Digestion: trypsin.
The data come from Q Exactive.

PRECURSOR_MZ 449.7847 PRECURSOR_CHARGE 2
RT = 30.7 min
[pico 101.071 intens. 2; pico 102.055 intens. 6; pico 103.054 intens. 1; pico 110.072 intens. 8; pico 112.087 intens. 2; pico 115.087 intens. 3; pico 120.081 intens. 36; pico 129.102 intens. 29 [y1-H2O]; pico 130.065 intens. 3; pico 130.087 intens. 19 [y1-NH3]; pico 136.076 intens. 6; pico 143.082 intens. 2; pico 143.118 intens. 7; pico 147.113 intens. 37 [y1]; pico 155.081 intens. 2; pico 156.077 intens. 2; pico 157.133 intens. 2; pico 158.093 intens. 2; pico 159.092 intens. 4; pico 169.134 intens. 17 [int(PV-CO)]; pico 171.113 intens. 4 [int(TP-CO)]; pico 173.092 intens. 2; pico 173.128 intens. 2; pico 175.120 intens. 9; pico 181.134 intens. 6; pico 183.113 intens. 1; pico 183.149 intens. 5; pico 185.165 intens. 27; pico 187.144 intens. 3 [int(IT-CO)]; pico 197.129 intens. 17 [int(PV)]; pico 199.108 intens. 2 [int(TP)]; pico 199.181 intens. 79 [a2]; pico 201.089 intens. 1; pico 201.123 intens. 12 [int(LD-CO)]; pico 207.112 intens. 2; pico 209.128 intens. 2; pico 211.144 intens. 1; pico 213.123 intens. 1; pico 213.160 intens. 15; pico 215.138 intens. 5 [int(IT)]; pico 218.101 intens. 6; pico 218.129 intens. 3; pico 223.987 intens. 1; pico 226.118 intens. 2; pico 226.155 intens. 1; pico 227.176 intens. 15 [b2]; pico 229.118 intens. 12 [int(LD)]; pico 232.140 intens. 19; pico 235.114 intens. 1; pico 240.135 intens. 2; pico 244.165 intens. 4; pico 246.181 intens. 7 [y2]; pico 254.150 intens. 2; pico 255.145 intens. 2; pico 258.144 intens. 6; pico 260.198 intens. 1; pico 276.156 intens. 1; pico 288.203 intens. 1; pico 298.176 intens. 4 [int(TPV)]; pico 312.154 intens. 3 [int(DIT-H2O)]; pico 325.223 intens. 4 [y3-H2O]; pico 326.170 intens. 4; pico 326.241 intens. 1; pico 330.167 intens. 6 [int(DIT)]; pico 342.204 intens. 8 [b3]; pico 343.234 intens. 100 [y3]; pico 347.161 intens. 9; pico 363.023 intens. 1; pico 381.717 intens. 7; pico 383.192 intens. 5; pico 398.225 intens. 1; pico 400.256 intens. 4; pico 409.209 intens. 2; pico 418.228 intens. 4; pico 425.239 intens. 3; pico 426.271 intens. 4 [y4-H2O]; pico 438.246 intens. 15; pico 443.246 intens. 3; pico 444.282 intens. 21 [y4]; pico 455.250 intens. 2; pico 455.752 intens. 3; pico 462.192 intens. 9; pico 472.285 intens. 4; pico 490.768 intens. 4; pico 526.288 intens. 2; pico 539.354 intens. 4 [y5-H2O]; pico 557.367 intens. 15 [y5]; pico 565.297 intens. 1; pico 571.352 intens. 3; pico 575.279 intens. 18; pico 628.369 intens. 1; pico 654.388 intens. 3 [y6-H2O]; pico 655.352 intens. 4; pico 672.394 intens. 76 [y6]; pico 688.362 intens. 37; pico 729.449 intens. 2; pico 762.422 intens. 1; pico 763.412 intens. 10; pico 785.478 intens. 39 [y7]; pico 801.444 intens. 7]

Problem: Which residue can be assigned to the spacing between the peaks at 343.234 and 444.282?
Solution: gap=101.048; residue=threonine (T); residue mass=101.048

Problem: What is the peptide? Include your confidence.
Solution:
- ILDITPVK (almost certain)

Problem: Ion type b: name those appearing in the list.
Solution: b2 and b3.

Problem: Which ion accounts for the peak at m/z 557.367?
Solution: At m/z 557.367: y5, corresponding to the last 5 residues (ITPVK), charge 1+.

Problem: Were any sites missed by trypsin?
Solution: No site was missed.

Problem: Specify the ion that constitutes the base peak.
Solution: Peak at m/z 343.234, assigned y3: the last 3 residues (PVK), charge 1+.